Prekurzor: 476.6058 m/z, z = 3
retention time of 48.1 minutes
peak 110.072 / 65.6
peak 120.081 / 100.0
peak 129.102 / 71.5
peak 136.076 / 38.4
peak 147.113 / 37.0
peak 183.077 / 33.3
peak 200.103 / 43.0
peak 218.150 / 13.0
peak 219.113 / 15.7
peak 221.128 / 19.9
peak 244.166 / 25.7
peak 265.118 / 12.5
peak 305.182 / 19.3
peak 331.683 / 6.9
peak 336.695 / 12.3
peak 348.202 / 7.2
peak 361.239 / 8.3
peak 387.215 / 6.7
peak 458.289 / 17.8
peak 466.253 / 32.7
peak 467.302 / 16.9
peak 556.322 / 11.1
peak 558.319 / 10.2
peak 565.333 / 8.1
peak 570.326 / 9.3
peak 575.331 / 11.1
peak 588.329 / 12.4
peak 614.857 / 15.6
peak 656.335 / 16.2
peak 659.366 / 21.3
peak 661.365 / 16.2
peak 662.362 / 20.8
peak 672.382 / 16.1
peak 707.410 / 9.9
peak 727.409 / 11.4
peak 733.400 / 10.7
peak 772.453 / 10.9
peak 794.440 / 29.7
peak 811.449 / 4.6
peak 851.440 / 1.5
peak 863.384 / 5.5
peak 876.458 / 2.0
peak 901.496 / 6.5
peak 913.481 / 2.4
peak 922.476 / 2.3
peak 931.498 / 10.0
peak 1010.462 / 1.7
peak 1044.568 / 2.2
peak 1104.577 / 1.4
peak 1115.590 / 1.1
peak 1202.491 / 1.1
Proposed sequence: AQLALHSAAFLSAK
Match confidence: 0.99
Mods: none; Chemical formula: C65H106N18O18; Error: +1.6 ppm; From protein: Transcription factor 7-like 1 (Tcf7l1, Q9Z1J1); Precursor neutral mass: 1426.796 Da
Interpreted peaks: 147.113 y1; 218.150 y2; 305.182 y3; 565.333 y5; 707.410 y7; 794.440 y8; 931.498 y9; 466.253 y9++; 558.319 y11++; 614.857 y12++; 200.103 b2; 129.102 y1-H2O; 913.481 y9-H2O; 183.077 b2-NH3; 219.113 int. AF; 110.072 imm. H; 120.081 imm. F

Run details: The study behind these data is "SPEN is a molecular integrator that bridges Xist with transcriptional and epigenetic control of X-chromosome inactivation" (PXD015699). The sample originates from Mus musculus. The digest was prepared with trypsin. Instrument = Q Exactive HF-X; fragmentation = HCD.